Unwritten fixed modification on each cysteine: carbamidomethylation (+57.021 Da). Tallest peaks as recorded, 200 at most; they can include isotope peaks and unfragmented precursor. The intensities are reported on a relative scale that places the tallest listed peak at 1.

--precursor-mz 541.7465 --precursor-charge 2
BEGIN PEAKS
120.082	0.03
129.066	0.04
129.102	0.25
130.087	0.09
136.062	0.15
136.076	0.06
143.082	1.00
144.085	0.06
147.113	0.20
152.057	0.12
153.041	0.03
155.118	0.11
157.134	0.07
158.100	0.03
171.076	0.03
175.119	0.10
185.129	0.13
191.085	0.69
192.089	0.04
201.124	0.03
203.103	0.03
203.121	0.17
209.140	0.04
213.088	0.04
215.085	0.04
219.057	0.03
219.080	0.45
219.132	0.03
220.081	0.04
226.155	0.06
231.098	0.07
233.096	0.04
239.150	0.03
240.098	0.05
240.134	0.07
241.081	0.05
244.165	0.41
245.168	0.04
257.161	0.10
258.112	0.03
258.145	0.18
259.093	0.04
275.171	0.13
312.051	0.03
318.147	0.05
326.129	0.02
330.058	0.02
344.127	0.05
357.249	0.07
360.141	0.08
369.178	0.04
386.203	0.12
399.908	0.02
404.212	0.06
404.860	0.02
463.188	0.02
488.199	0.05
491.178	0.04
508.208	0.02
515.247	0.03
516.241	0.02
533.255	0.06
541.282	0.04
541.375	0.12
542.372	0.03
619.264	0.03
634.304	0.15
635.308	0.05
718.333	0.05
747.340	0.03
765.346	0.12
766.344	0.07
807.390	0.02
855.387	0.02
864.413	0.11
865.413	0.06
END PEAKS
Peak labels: 147.113 -> y1+, 275.171 -> y2+, 404.212 -> y3+, 533.255 -> y4+, 634.304 -> y5+, 765.346 -> y6+, 864.413 -> y7+, 219.080 -> b2+, 318.147 -> b3+, 129.102 -> y1-H2O+, 130.087 -> y1-NH3+, 257.161 -> y2-H2O+, 258.145 -> y2-NH3+, 386.203 -> y3-H2O+, 515.247 -> y4-H2O+, 747.340 -> y6-H2O+, 191.085 -> a2+, 360.141 -> int(TEE), 488.199 -> int(TEEQ), 491.178 -> int(MTEE), 192.089 -> a2+ 13C, 220.081 -> b2+ 13C, 635.308 -> y5+ 13C, 766.344 -> y6+ 13C, 865.413 -> y7+ 13C
Suggested sequence: SMVMTEEQK
Estimated confidence: 99%
Modifications: none; Theoretical neutral mass: 1081.4784 Da; Backbone bonds with an ion: 7 of 8; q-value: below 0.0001; Protein match: ATP-dependent zinc metalloprotease FtsH (ftsH, B4F2B3); Order taken from the database: S1-M2

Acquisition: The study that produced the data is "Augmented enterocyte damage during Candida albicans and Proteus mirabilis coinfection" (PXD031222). Species listed for the study: Candida albicans and Proteus mirabilis HI4320. Enzyme: trypsin. Mass spectrometer used: Q Exactive HF.